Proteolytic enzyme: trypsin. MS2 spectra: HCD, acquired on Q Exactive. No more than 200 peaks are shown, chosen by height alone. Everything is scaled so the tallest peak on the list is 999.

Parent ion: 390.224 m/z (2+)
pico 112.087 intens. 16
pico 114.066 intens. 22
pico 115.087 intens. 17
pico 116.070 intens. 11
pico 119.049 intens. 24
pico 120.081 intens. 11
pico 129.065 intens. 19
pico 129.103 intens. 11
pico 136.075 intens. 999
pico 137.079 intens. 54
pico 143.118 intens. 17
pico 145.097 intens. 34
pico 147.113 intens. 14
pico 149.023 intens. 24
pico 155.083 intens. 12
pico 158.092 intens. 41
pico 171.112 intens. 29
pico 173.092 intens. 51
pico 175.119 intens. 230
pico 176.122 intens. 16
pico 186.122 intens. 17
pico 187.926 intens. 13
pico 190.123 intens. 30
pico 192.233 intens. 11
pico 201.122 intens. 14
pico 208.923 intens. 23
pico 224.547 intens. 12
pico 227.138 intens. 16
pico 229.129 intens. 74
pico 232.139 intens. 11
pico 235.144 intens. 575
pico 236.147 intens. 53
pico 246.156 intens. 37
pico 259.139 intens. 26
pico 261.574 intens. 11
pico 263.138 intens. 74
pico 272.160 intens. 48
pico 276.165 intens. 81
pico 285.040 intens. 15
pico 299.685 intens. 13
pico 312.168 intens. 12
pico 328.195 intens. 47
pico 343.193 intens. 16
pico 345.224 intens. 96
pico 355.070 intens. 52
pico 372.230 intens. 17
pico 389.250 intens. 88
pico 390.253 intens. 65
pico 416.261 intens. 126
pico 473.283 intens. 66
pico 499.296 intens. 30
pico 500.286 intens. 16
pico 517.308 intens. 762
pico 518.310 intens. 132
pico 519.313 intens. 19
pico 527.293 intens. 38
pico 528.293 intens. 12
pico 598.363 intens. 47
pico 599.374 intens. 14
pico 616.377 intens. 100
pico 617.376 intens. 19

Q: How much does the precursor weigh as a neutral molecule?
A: 778.433 Da [(m/z − 1.00728) × 2].

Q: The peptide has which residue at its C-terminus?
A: R (arginine).

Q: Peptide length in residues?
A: Peptide length = 7 residues.

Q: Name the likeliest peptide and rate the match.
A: YVTAVAR
Match confidence: confident

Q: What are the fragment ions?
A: Imm-R-NH3 at 112.087, Imm-Y at 136.075, Imm-Y 13C at 137.079, internal AV-CO at 143.118, internal TA-CO at 145.097, internal TA-H2O at 155.083, y1-NH3 at 158.092, internal AV at 171.112, internal TA at 173.092, y1 at 175.119, y1 13C at 176.122, internal VT at 201.122, y2-NH3 at 229.129, a2 at 235.144, a2 13C at 236.147, y2 at 246.156, b2 at 263.138, internal VTA at 272.160, y6-H2O++ at 299.685, y3-NH3 at 328.195, y3 at 345.224, y4 at 416.261, y5-H2O at 499.296, y5-NH3 at 500.286, y5 at 517.308, y5 13C at 518.310, y5 13C2 at 519.313, y6-H2O at 598.363, y6 at 616.377, y6 13C at 617.376

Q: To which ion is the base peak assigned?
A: The ion Imm-Y gives the peak at m/z 136.075; it corresponds to the immonium ion of tyrosine.

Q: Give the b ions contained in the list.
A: b2.

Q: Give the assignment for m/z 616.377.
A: The m/z 616.377 peak is y6, meaning the last 6 residues (VTAVAR), charge 1+.

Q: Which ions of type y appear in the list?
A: y1, y2, y3, y4, y5 and y6.